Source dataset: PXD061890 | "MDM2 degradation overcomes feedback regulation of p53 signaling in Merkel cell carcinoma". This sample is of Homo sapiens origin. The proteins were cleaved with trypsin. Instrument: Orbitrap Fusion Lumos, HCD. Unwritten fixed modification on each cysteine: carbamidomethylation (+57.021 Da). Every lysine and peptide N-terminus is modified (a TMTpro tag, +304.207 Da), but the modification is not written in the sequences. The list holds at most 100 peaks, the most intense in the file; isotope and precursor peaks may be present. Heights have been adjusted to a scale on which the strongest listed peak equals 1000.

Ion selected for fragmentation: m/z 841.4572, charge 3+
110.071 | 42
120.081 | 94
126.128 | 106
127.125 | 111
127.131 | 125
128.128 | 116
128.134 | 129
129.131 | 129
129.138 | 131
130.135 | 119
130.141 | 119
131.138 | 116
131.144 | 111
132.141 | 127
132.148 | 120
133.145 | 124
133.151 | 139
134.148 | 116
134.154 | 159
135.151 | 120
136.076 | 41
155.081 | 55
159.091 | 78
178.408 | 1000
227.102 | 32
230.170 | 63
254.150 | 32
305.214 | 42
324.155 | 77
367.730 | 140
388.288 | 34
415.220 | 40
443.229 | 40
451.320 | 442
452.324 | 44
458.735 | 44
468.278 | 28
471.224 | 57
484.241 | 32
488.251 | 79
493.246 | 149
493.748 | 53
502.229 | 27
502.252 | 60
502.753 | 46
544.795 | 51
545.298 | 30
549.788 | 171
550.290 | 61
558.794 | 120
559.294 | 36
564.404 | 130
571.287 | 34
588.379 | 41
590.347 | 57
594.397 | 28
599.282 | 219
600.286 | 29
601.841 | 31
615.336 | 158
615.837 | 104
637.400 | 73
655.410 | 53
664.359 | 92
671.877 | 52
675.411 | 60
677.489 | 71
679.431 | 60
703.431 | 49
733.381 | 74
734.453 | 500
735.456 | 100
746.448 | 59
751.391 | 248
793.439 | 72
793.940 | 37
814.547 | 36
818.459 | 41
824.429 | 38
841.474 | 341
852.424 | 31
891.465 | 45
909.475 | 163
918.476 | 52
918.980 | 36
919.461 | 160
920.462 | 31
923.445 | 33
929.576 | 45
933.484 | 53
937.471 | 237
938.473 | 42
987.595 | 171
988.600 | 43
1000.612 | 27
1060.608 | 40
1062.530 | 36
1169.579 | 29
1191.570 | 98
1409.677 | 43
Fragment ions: 451.320: y1, 564.404: y2, 677.489: y3, 814.547: y4, 929.576: y5, 1000.612: y6, 590.347: b3, 703.431: b4, 818.459: b5, 933.484: b6, 1062.530: b7, 1191.570: b8, 1409.677: b10, 923.445: b14++, 110.071: immonium H, 120.081: immonium F, 305.214: cleaved tag, 126.128: tag reporter, 127.125: tag reporter, 127.131: tag reporter, 128.128: tag reporter, 128.134: tag reporter, 129.131: tag reporter, 129.138: tag reporter, 130.135: tag reporter, 130.141: tag reporter, 131.138: tag reporter, 131.144: tag reporter, 132.141: tag reporter, 132.148: tag reporter, 133.145: tag reporter, 133.151: tag reporter, 134.148: tag reporter, 134.154: tag reporter, 135.151: tag reporter, 452.324: y1 isotope
Best hit: DGLLDDEEFALAN(deam)HLIK
Conf.: high
Lower-ranked matches: none close
Elemental formula: C101[13C]14H182N22[15N]4O36
Calculated mass: 2521.3561 Da
Precursor error: -2.5 ppm
Matched intensity: 37%
Protein match: EH domain-containing protein 1 (EHD1, Q9H4M9)
Position in protein: 493-509
Observed mass: 2521.350 Da
Order not shown by the fragments: D1-L3, F9-A10